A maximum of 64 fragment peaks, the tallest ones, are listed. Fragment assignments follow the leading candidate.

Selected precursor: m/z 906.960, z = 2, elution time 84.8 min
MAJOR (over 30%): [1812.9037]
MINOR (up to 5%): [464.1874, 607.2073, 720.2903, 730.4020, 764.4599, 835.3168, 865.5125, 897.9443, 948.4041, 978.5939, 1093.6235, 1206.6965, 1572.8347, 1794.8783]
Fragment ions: 607.2073 b5 | 720.2903 b6 | 764.4599 y6 | 835.3168 b7 | 865.5125 y7 | 897.9443 prec-H2O²⁺ | 948.4041 b8 | 978.5939 y8 | 1093.6235 y9 | 1206.6965 y10 | 1572.8347 y13 | 1812.9037 prec
Assignment: (pyro)-QENHDIDITYLILSR [0.90]
Calculated monoisotopic mass: 1811.9054 Da | Matched intensity: 95% | Backbone bonds with an ion: 6 of 14 | Measured neutral mass: 1811.905 Da

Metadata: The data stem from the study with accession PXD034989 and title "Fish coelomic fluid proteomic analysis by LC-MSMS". Protein digestion was performed with trypsin. Mass spectrometer: timsTOF Pro.